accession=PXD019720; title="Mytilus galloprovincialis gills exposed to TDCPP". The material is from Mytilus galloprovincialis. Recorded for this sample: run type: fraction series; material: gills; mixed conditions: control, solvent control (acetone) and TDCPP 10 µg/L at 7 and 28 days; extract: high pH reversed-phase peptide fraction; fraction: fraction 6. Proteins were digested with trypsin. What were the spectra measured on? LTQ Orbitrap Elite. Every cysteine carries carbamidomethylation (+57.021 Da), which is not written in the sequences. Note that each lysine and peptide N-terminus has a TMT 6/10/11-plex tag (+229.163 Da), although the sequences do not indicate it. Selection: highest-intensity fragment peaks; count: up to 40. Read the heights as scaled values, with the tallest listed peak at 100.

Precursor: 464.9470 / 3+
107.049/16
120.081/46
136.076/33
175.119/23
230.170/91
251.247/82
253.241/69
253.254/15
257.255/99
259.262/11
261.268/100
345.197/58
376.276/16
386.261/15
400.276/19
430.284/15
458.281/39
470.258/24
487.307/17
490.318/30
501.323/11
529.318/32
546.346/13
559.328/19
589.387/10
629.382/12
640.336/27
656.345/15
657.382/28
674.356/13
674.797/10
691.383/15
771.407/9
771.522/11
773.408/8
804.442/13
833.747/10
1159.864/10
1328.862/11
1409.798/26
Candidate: GLEQFVNK
Estimated confidence: 0.99
Lower-ranked matches: none
Modifications: only the fixed ones
Elemental formula: C58[13C]8H107N13[15N]2O17
Cleavages seen: 6 of 7
Protein: Sorting nexin-3 (MGAL_10B035905, A0A8B6CN16)
Neutral mass: 1391.819 Da
Residues the ladder does not order: G1-L2
Identified fragments: 376.276 is y1 +K, 490.318 is y2 +N, 589.387 is y3 +V, 400.276 is b2 +GL, 529.318 is b3 +E, 657.382 is b4 +Q, 804.442 is b5 +F, 501.323 is a3, 629.382 is a4, 120.081 is Imm-F, 230.170 is cleaved tag